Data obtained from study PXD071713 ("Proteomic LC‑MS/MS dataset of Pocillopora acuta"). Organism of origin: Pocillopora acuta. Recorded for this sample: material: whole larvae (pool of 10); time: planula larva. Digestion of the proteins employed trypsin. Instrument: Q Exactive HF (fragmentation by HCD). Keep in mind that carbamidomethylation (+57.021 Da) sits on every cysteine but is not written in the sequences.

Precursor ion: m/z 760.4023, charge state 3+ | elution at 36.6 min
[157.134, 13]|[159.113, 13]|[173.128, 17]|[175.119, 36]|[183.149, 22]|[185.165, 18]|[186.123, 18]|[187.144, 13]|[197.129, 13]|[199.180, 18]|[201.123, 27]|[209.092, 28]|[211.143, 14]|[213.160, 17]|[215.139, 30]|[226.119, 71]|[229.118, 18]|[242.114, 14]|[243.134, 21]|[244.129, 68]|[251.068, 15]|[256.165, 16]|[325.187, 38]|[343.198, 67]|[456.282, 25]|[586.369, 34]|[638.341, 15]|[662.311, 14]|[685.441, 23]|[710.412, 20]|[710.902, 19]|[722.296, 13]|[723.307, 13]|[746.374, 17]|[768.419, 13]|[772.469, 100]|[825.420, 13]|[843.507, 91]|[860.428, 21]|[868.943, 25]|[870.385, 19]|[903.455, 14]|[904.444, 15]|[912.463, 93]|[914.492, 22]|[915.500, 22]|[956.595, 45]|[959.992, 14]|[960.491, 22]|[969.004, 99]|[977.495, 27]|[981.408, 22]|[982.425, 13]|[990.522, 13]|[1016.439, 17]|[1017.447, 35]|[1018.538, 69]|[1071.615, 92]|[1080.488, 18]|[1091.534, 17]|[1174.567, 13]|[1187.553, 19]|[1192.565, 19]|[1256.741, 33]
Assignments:
173.128: int LS-CO
175.119: y1
185.165: int VL-CO
186.123: int GK
201.123: int LS
213.160: int VL
226.119: b2-H2O
229.118: int DL
244.129: b2
325.187: b3-H2O
343.198: b3
456.282: b4
586.369: y5
662.311: b12++
685.441: y6
710.412: y13++
772.469: y7
825.420: y15++
843.507: y8
860.428: y16-NH3++
868.943: y16++
903.455: y17-H2O++
904.444: b17++
912.463: y17++
956.595: y9
959.992: y18-H2O++
960.491: y18-NH3++
969.004: y18++
1018.538: y19++
1071.615: y10
1080.488: b10
1256.741: y12
Proposed sequence: DKVLSSDDYGKDLASVNALLR (very high)
Mods: none; Chemical formula: C98H163N27O35; Calculated monoisotopic mass: 2278.1805 Da; Precursor error: +2.0 ppm; Matched intensity: 69%; Backbone bonds with an ion: 16 of 20; Precursor neutral mass: 2278.185 Da